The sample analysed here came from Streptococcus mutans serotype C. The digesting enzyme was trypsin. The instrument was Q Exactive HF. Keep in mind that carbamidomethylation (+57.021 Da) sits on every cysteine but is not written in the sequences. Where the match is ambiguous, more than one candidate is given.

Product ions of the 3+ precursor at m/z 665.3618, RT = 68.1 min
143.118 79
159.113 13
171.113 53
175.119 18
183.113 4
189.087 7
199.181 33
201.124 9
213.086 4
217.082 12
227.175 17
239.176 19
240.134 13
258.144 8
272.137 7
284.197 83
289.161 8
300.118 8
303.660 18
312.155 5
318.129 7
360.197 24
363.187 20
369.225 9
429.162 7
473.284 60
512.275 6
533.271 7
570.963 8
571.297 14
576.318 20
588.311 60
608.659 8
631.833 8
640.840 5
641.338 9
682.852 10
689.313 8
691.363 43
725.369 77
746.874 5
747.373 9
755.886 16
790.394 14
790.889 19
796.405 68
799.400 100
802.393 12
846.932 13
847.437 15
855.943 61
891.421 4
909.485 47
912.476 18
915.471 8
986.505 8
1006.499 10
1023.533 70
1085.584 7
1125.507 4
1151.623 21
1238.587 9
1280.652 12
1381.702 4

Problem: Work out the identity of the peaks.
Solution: 175.119 y1 +R, 289.161 y2 +N, 360.197 y3 +A, 473.284 y4 +I, 588.311 y5 +D, 725.369 y6 +H, 363.187 y6++, 796.405 y7 +A, 909.485 y8 +L, 1023.533 y9 +N, 512.275 y9++, 1151.623 y10 +K, 576.318 y10++, 640.840 y11++ +E, 691.363 y12++ +T, 755.886 y13++ +E, 799.400 y14++ +S, 855.943 y15++ +L, 570.963 y15+++, 912.476 y16++ +I, 608.659 y16+++, 171.113 b2 +GI, 284.197 b3 +I, 1085.584 b10, 272.137 y2-NH3, 1006.499 y9-NH3, 631.833 y11-H2O++, 682.852 y12-NH3++, 746.874 y13-H2O++, 747.373 y13-NH3++, 790.394 y14-H2O++, 790.889 y14-NH3++, 846.932 y15-H2O++, 143.118 a2, 183.113 LS-H2O internal, 189.087 SE-CO internal, 199.181 II-CO internal, 201.124 LS internal, 217.082 SE internal, 227.175 II internal, 240.134 EK-H2O internal, 258.144 EK internal, 300.118 SET-H2O internal, 318.129 SET internal, 571.297 y15+++ M+1, 847.437 y15-H2O++ M+1

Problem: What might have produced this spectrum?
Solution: GIILSETEKNLAHDIANR
Confidence in the match: very strong
Lower-ranked matches: none found